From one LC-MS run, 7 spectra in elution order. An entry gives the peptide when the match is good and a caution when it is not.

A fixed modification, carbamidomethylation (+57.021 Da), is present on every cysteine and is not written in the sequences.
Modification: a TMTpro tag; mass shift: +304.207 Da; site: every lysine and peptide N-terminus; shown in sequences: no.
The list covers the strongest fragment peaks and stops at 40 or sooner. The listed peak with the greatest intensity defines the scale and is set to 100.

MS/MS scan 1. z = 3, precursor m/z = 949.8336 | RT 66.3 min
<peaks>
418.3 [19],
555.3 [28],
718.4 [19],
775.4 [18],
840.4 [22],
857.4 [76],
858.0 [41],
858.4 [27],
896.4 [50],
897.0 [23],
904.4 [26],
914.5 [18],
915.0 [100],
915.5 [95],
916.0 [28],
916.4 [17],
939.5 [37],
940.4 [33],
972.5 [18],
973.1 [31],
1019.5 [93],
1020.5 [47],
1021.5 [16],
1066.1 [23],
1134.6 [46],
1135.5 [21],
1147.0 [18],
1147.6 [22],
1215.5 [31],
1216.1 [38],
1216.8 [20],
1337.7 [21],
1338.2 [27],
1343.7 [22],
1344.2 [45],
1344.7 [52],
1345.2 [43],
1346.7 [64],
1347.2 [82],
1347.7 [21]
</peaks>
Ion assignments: 840.4: y7, 939.5: y8, 857.4: y12^2, 915.0: y13^2, 972.5: y14^2, 1147.6: y17^2, 1216.1: y18^2, 418.3: b1, 555.3: b2, 718.4: b3, 775.4: b4, 904.4: b5, 1019.5: b6, 1134.6: b7, 1337.7: b18^2, 1343.7: b9-H2O, 1020.5: b6 M+1, 1135.5: b7 M+1
Suggested sequence: LHYGEN(deam)DVQKDVSQSSIYR - 98%

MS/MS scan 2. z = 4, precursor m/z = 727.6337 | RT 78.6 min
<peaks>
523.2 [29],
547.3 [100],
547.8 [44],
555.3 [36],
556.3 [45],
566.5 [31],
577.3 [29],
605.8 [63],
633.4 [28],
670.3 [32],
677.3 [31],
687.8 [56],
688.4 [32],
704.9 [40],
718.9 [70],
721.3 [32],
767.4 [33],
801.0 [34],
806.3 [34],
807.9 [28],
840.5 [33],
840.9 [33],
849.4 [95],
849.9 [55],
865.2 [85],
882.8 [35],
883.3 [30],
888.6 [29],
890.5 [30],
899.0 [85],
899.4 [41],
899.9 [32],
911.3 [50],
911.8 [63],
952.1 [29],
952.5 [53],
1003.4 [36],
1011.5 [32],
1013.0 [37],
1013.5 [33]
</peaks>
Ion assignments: 721.3: y6, 577.3: y7^2, 849.4: y12^2, 899.0: y13^2, 633.4: b3
Suggested sequence: NLTVDTYVNEN(deam)GEKITNMSR - 30%; alternatively NLTVDTYVN(deam)ENGEKITNMSR - 10%

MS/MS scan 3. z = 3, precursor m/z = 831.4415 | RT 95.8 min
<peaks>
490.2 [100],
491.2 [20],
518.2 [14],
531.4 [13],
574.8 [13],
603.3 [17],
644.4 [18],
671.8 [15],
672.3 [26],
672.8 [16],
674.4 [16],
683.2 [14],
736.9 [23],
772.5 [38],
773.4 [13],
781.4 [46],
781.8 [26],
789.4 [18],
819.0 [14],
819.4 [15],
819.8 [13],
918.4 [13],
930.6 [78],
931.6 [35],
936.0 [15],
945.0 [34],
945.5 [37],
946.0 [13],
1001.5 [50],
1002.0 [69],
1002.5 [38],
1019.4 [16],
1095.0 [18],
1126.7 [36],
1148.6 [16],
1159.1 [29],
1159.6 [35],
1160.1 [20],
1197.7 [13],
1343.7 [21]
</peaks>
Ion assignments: 490.2: y4, 603.3: y5, 674.4: y6, 789.4: y7, 918.4: y8, 1019.4: y9, 683.2: y12^2, 781.4: y14^2, 531.4: b2, 644.4: b3, 772.5: b4, 930.6: b6, 1126.7: b8, 1197.7: b9, 736.9: b11^2, 945.0: b15^2, 1002.0: b16^2, 1095.0: b18^2, 1159.1: b19^2, 574.8: y10-H2O^2, 936.0: b15-H2O^2, 491.2: y4 M+1, 773.4: b4 M+1, 931.6: b6 M+1
Suggested sequence: ILLQGTPVAQM(ox)TEDAIDAER via the M+1 peak - 98%

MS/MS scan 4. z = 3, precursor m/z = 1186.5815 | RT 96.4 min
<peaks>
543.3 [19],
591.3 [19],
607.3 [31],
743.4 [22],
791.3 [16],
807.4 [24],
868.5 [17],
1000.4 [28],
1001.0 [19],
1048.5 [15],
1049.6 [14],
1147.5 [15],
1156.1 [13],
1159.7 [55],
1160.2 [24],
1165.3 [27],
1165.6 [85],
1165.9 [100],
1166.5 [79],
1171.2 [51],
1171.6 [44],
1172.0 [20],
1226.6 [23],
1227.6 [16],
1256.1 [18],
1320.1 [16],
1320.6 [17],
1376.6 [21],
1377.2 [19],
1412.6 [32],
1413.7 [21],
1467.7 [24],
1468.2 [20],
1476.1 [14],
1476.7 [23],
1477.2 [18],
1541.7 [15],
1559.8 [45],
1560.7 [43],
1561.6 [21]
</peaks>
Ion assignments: 607.3: y5, 807.4: y7, 1048.5: y9, 591.3: y16^3, 1000.4: y18^2, 868.5: b5, 1226.6: b8, 1412.6: b10, 1559.8: b11, 1001.0: b15^2, 1376.6: b22^2, 1476.7: b24^2, 1541.7: b11-H2O, 1467.7: b24-NH3^2 or b24-H2O^2, 1227.6: b8 M+1, 1413.7: b10 M+1, 1560.7: b11 M+1
Suggested sequence: LTGYETQEGEFPMVNN(deam)GHTVQISLPSTM(ox)R - 80%

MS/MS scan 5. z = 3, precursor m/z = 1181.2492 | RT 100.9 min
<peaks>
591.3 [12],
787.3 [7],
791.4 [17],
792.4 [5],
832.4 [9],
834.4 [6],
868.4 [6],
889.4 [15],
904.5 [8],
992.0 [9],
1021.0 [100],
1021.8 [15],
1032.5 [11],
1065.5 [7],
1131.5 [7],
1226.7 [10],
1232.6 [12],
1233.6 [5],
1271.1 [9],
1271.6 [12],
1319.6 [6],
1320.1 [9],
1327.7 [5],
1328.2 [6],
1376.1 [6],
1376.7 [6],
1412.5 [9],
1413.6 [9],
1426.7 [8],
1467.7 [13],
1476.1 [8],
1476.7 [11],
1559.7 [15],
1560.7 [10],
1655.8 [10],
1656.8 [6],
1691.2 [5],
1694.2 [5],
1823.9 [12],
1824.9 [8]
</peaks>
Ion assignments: 591.3: y5, 791.4: y7, 904.5: y8, 1032.5: y9, 1131.5: y10, 1232.6: y11, 1426.7: y13, 1655.8: y15, 1065.5: y19^2, 868.4: b5, 1226.7: b8, 1559.7: b11, 1319.6: b21^2, 1376.1: b22^2, 1476.7: b24^2, 992.0: y18^2 or b15-H2O^2, 1467.7: b24-NH3^2 or b24-H2O^2, 792.4: y7 M+1, 1233.6: y11 M+1, 1560.7: b11 M+1
Suggested sequence: LTGYETQEGEFPMVNN(deam)GHTVQISLPSTMR - 80%; alternatively LTGYETQEGEFPMVN(deam)NGHTVQISLPSTMR - 5%
The fragments leave the site open.

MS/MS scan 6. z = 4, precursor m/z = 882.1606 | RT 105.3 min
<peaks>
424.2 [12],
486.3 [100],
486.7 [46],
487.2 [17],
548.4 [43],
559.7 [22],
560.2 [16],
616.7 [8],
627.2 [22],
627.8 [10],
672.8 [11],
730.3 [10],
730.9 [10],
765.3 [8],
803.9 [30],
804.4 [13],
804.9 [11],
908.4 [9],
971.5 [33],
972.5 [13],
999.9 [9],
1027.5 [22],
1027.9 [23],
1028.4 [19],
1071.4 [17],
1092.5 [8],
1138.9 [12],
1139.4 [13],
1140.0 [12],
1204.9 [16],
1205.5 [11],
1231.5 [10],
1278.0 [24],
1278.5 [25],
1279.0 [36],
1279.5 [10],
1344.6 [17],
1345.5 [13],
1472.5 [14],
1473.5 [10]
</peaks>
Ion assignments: 548.4: y2, 971.5: y6, 486.7: y6^2, 559.7: y7^2, 730.3: y10^2, 803.9: y11^2, 1027.9: y15^2, 908.4: b5, 1071.4: b6, 1231.5: b7, 1344.6: b8, 1472.5: b9, 765.3: b10^2, 1138.9: b16^2, 1204.9: b17^2, 1278.0: b18^2, 972.5: y6 M+1, 1345.5: b8 M+1, 1473.5: b9 M+1
Suggested sequence: AQCDEYCIQGDN(deam)CFPIMFPPNDPK - 65%; alternatively AQCDEYCIQ(deam)GDNCFPIMFPPNDPK - 10%
The fragments leave the site open.

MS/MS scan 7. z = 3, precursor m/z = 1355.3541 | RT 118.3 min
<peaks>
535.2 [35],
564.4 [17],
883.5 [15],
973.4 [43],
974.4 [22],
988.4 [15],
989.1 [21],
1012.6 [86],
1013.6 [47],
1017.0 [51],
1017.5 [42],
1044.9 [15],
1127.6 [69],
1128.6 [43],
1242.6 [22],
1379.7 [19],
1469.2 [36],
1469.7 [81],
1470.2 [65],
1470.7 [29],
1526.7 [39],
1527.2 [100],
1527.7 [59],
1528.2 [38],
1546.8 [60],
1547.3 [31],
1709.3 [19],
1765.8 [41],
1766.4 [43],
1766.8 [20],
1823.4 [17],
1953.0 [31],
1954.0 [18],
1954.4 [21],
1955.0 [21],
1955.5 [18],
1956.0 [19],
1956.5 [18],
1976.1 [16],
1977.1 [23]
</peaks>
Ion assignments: 564.4: y2, 883.5: y5, 1012.6: y6, 1127.6: y7, 1242.6: y8, 1526.7: y10, 1044.9: y15^2, 1546.8: y24^2, 1765.8: y28^2, 1823.4: y29^2, 535.2: b2, 973.4: b6, 1976.1: b15, 988.4: b15^2, 1469.7: b23^2, 1527.2: b24^2, 1379.7: y9 or b10, 974.4: b6 M+1, 1013.6: y6 M+1, 1128.6: y7 M+1, 1977.1: b15 M+1
Suggested sequence: DDNPNLPPLVRPEVDVMCTAFHDN(deam)EATFLK - 90%

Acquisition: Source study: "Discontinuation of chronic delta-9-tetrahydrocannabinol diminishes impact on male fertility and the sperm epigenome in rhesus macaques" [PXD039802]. Species sampled: Macaca mulatta. Recorded for this sample: run type: fraction series; material: seminal fluid; mixed conditions: pre-THC, moderate THC, heavy THC and post-discontinuation samples plus pooled reference. Digestion of the proteins employed trypsin. Measurements were performed with Orbitrap Fusion as the instrument. Expect fragment mass errors of up to 0.5 m/z.